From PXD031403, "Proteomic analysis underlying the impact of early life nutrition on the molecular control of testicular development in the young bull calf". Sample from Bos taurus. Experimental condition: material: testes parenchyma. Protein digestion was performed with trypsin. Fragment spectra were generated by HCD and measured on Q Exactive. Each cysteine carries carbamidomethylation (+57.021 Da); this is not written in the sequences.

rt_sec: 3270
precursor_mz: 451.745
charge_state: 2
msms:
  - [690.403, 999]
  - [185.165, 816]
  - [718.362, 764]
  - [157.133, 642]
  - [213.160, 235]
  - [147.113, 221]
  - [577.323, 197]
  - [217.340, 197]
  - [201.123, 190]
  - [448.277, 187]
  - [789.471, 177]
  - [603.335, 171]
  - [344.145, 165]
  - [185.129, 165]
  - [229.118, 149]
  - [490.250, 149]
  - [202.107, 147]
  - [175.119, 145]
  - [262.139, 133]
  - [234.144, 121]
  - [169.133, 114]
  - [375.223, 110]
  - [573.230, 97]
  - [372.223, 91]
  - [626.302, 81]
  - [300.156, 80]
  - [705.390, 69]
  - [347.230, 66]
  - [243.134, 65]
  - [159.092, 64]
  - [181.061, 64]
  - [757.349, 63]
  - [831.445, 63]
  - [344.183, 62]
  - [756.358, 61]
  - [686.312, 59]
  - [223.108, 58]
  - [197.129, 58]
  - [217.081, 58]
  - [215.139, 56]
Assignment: ALDIDLDK - 99%
Chemical formula: C39H67N9O15 | Matched intensity: 36% | Bond coverage: 7 of 7 | Measured neutral mass: 901.475 Da | Order not shown by the fragments: none
Fragment annotation: {"147.113": "y1", "157.133": "a2", "185.129": "b2", "262.139": "y2", "300.156": "b3", "344.145": "internal DID", "375.223": "y3", "490.250": "y4", "603.335": "y5", "718.362": "y6", "831.445": "y7"}